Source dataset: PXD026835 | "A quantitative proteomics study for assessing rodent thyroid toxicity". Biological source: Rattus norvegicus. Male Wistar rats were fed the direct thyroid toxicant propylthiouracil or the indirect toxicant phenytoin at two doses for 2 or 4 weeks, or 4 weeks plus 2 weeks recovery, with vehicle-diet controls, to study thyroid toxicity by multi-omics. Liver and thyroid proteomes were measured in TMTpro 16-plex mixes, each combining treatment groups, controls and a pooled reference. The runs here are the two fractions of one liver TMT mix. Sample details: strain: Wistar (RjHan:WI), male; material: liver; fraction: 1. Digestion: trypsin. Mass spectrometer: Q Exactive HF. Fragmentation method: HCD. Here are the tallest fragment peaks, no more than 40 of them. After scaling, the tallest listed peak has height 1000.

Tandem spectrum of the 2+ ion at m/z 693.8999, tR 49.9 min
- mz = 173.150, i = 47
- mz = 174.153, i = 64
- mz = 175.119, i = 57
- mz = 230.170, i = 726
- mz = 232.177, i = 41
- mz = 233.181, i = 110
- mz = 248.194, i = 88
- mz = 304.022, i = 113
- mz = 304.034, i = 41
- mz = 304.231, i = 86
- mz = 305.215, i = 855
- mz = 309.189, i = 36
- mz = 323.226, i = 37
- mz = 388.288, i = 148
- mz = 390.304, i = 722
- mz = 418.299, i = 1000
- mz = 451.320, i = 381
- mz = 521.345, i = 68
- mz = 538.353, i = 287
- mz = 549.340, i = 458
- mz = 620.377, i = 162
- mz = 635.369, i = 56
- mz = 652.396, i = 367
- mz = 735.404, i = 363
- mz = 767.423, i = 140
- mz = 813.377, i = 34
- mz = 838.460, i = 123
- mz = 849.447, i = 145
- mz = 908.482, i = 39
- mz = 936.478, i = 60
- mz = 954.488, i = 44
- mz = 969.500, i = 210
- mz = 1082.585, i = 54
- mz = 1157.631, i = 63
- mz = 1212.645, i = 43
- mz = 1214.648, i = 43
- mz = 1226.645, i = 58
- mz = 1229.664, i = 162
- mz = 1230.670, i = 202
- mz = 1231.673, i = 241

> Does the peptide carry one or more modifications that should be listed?
Yes. Mods: a TMTpro tag on the N-terminus and a TMTpro tag on K7.

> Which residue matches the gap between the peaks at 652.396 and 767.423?
Peak-to-peak difference 115.027; matches aspartate (D), residue mass 115.027.

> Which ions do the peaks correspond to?
305.215 (whole tag), 390.304 (a1), 418.299 (b1), 451.320 (y1), 521.345 (a2), 538.353 (y2), 549.340 (b2), 620.377 (b3), 635.369 (y3-NH3), 652.396 (y3), 735.404 (b4), 767.423 (y4), 838.460 (y5), 849.447 (b5), 908.482 (a6), 936.478 (b6), 969.500 (y6)

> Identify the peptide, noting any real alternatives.
[+304.2071]-IMADNSK[+304.2071]
Certainty: very strong, 99%

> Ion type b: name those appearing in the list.
b1, b2, b3, b4, b5 and b6.

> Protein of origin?
Enoyl-CoA delta isomerase 1, mitochondrial (Eci1, P23965), residues 152 to 158; the same sequence is also encoded elsewhere (other genes: 1).